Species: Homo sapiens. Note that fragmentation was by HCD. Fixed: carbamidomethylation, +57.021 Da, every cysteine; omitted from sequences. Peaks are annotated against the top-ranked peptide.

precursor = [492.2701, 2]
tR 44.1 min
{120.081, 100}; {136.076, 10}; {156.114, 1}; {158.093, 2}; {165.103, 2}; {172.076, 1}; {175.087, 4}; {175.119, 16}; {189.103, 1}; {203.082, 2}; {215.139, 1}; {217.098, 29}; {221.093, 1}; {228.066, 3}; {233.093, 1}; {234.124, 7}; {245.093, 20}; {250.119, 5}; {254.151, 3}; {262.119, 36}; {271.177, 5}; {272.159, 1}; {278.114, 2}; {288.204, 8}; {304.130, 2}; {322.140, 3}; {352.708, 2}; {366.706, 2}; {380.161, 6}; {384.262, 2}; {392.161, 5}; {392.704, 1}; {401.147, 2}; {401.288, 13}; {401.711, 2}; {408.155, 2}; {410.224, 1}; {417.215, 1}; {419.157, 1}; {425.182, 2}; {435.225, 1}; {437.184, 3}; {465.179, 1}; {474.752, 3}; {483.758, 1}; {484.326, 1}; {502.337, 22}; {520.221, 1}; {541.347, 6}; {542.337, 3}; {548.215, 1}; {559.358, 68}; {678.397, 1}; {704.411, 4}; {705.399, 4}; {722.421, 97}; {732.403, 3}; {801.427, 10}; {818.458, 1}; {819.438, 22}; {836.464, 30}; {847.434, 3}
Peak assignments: imm F (120.081) | imm Y (136.076) | y1-NH3+ (158.093) | y1+ (175.119) | int. TL (215.139) | int. YG (221.093) | a2+ (234.124) | b2-NH3+ (245.093) | int. NY-CO (250.119) | int. GTL-H2O (254.151) | b2+ (262.119) | y2-NH3+ (271.177) | int. GTL (272.159) | int. NY (278.114) | y2+ (288.204) | int. YGT-H2O (304.130) | int. YGT (322.140) | y6-H2O++ (352.708) | y3-NH3+ (384.262) | y3+ (401.288) | b3-NH3+ (408.155) | y7-NH3++ (410.224) | b3+ (425.182) | int. YGTL (435.225) | b4-NH3+ (465.179) | precursor-NH3++ (483.758) | y4-H2O+ (484.326) | y4+ (502.337) | y5-H2O+ (541.347) | y5-NH3+ (542.337) | y5+ (559.358) | y6-H2O+ (704.411) | y6-NH3+ (705.399) | y6+ (722.421) | y7-H2O+ (818.458) | y7-NH3+ (819.438) | y7+ (836.464)
Leading candidate: FNYGTLLR
Est. probability: 99%
Calculated monoisotopic mass: 982.5236 Da; Error: +2.1 ppm; Source protein: Protein PBDC1 (PBDC1, Q9BVG4); Location: 115-122; Neutral mass: 982.526 Da